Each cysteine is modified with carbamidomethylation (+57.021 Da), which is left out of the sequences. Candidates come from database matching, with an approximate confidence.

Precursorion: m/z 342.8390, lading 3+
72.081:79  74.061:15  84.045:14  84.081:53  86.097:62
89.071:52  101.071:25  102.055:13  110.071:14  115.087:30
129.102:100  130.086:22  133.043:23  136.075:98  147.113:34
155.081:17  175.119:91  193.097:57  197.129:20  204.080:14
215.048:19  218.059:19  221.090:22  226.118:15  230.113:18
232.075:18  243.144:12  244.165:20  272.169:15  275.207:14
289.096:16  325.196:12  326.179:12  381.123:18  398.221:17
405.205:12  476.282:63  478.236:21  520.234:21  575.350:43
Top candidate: ACGYVSNKK (very strong)
Modifications: only the fixed ones
Calculated mass: 1025.4964 Da
Share of listed intensity explained: 52%
Bonds covered: 7 of 8
Measured neutral mass: 1025.495 Da
Labelled peaks:
- immonium V, 72.081
- y1++, 74.061
- immonium K-NH3, 84.081
- y1-H2O, 129.102
- y1-NH3, 130.086
- immonium C(cam), 133.043
- immonium Y, 136.075
- y1, 147.113
- a2, 204.080
- b2, 232.075
- y2, 275.207
- b3, 289.096
- int CGY, 381.123
- y7++, 398.221
- y4, 476.282
- y8++, 478.236
- y5, 575.350

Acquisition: Experimental condition: organism: Synechococcus; treatment: cyanophage infection. Peptides were produced with trypsin as the protease. The instrument in this experiment was Q Exactive; ions were fragmented by HCD.